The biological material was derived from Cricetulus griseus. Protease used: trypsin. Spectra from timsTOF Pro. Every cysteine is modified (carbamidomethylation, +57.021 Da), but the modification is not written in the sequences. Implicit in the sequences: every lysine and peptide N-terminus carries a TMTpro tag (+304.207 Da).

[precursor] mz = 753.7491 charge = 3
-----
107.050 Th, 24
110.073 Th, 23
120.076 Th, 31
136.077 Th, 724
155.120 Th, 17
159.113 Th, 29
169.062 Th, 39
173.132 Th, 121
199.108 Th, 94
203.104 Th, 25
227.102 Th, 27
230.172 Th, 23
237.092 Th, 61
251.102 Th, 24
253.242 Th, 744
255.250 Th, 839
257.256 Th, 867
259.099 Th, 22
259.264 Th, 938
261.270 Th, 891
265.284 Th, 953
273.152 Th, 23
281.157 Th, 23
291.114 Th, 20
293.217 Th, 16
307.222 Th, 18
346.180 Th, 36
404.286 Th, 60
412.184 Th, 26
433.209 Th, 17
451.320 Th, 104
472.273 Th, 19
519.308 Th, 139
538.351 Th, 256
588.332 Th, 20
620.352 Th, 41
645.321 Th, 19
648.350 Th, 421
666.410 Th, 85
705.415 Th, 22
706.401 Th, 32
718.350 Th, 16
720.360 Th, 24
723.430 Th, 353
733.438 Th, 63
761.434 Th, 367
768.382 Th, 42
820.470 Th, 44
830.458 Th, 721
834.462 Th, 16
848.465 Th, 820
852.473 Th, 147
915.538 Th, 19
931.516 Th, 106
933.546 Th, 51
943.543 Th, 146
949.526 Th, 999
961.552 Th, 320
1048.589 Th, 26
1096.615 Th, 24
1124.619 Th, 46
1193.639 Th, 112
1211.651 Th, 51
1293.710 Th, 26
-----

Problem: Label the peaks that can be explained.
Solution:
m/z 136.077: Y immonium
m/z 199.108: PE-CO internal
m/z 227.102: PE internal
m/z 251.102: YS internal
m/z 404.286: b1
m/z 412.184: PEGQ internal
m/z 451.320: y1
m/z 519.308: b2
m/z 538.351: y2
m/z 620.352: a3
m/z 648.350: b3
m/z 666.410: y3
m/z 705.415: y4-H2O
m/z 723.430: y4
m/z 733.438: a4
m/z 761.434: b4
m/z 820.470: a5
m/z 830.458: b5-H2O
m/z 834.462: y5-H2O
m/z 848.465: b5
m/z 852.473: y5
m/z 931.516: y6-H2O
m/z 943.543: b6-H2O
m/z 949.526: y6
m/z 961.552: b6
m/z 1048.589: y7
m/z 1096.615: a7
m/z 1124.619: b7
m/z 1193.639: b8-H2O
m/z 1211.651: b8

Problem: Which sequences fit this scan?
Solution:
#1 VDELSLYSVPEGQSK, probability 99%

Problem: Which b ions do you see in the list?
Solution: b1, b2, b3, b4, b5, b6, b7 and b8.

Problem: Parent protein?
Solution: MICOS complex subunit (Apoo, A0A9J7K228), residues 82 to 96.

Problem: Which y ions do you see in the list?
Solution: y1, y2, y3, y4, y5, y6 and y7.